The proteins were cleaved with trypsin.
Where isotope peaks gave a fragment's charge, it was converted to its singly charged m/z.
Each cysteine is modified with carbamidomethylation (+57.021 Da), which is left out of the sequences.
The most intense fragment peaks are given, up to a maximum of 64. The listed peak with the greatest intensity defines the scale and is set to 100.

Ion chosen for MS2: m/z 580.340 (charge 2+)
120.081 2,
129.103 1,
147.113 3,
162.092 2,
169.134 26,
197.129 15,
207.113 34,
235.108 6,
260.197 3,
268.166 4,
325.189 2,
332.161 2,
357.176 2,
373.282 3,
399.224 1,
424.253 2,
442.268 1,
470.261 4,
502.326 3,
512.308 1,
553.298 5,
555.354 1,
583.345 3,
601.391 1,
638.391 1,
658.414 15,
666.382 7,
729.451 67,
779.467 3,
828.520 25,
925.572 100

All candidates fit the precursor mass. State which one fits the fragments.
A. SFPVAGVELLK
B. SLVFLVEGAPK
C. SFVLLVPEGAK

A
b and y ions matched in the spectrum: 11 for A, 1 for B and 3 for C.

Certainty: secure, 99%
Ions assigned: 120.081 (imm. F), 129.103 (y1-18), 147.113 (y1), 169.134 (PV-28 internal), 197.129 (PV internal), 207.113 (a2), 235.108 (b2), 260.197 (y2), 268.166 (PVA internal), 325.189 (PVAG internal), 332.161 (b3), 357.176 (AGVE internal), 373.282 (y3), 399.224 (GVEL internal), 424.253 (PVAGV internal), 502.326 (y4), 553.298 (PVAGVE internal), 601.391 (y5), 658.414 (y6), 729.451 (y7), 828.520 (y8), 925.572 (y9)